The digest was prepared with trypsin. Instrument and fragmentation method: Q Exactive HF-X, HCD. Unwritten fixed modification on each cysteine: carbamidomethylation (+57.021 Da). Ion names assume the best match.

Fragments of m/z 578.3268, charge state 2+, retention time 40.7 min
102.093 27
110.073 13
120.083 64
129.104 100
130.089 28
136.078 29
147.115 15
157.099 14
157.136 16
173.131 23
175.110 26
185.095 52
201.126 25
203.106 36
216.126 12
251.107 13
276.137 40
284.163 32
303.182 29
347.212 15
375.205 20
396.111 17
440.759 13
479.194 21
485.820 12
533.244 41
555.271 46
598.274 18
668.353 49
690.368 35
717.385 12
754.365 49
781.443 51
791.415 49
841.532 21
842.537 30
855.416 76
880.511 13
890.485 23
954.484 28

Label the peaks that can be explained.
y3 +GAR: 303.18
y5 +HD: 555.27
y6 +I: 668.35
y7 +L: 781.44
y8 +V: 880.51
y8^2: 440.76
b3 +AGF: 276.14
b4 +V: 375.21
a4: 347.21
Imm-H: 110.07
Imm-F: 120.08

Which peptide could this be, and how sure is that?
#1 AGFVLIHDGAR	high, 99%

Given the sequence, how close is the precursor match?
The error is +16.8 ppm relative to the theoretical m/z of 578.3171.